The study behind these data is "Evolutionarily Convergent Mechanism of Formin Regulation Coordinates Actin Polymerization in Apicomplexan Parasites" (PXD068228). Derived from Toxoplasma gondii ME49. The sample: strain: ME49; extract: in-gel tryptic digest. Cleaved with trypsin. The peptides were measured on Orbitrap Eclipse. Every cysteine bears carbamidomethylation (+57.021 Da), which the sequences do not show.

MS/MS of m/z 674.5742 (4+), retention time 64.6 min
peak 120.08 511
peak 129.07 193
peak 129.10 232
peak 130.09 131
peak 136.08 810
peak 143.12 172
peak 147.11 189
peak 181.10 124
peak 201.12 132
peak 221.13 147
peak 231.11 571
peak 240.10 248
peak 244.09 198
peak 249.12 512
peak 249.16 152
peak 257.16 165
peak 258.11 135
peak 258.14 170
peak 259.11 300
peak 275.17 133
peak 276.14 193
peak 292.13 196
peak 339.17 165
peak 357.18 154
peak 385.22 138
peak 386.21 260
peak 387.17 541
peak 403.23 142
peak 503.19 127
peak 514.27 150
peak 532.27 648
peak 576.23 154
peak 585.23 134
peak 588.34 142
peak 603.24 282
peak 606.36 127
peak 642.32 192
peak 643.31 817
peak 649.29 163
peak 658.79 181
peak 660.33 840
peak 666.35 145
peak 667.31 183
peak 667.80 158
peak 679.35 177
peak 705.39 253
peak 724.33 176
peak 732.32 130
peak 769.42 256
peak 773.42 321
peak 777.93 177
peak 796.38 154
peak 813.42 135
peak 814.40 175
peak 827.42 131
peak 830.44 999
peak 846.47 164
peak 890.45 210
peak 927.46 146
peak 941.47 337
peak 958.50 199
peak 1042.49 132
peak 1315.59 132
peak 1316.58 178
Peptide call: EFQDTFTQQHALYQQGLQEQQK
Confidence: 90%
Modified residues: none | Elemental formula: C118H175N33O40 | Theoretical neutral mass: 2694.2674 Da | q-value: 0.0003 | From protein: Uncharacterized protein (TGME49_313380, A0A125YKB4) | Residues: 148-169 | Taxon: Toxoplasma gondii | Order taken from the database: E1-Q14
Interpreted peaks:
120.08,imm(F)
129.10,y(1)-H2O
130.09,y(1)-NH3
136.08,imm(Y)
147.11,y(1)
240.10,QE-H2O internal
244.09,QD internal
249.12,a(2)
257.16,y(2)-H2O
258.11,QE internal
258.14,y(2)-NH3
259.11,b(2)-H2O
275.17,y(2)
276.14,FQ internal
292.13,YQ internal
385.22,y(3)-H2O
386.21,y(3)-NH3
387.17,b(3)-H2O
403.23,y(3)
514.27,y(4)-H2O
532.27,y(4)
603.24,b(5)-H2O
642.32,y(5)-H2O
643.31,y(5)-NH3
660.33,y(5)
773.42,y(6)
813.42,y(7)-NH3
830.44,y(7)
941.47,y(8)-NH3
958.50,y(8)
1315.59,b(11)-H2O